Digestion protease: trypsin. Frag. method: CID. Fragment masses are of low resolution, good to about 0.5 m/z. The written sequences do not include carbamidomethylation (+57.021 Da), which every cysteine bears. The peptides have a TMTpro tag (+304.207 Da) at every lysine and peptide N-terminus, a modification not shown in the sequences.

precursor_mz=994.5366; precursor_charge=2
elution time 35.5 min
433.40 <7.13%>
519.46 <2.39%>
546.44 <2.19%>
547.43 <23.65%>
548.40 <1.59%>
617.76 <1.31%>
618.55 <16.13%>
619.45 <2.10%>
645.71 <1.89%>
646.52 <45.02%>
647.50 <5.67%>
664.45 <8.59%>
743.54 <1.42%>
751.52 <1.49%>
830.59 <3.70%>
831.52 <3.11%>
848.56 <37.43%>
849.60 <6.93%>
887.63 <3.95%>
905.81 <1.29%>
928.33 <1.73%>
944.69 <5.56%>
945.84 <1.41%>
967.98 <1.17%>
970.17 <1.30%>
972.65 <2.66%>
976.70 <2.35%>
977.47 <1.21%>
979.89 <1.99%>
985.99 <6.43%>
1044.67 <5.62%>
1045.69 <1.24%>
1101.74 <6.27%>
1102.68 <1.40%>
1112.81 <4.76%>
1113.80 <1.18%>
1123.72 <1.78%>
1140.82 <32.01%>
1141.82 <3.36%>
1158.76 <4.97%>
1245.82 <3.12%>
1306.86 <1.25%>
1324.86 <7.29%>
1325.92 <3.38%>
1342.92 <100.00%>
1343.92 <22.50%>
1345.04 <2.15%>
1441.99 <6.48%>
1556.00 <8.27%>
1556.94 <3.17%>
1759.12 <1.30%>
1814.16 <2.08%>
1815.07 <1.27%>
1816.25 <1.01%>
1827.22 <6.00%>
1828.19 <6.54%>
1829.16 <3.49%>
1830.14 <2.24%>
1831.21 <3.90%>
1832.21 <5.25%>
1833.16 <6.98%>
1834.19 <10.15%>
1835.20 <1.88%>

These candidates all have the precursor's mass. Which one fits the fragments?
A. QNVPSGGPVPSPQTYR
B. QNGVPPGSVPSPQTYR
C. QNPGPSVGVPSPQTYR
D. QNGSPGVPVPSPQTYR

Answer: A

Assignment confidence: 0.99
Peak assignments:
433.40,b1
519.46,a2
547.43,b2
548.40,b2 isotope
618.55,a3
646.52,b3
664.45,y5
743.54,b4
751.52,y6
848.56,y7
849.60,y7 isotope
887.63,b6
944.69,b7
945.84,b7 isotope
1044.67,y9
1045.69,y9 isotope
1101.74,y10
1102.68,y10 isotope
1112.81,a9
1123.72,b9-NH3
1140.82,b9
1141.82,b9 isotope
1158.76,y11
1245.82,y12
1306.86,b11-H2O
1342.92,y13
1343.92,y13 isotope
1441.99,y14
1556.00,y15
1556.94,y15 isotope
1814.16,b15
1815.07,b15 isotope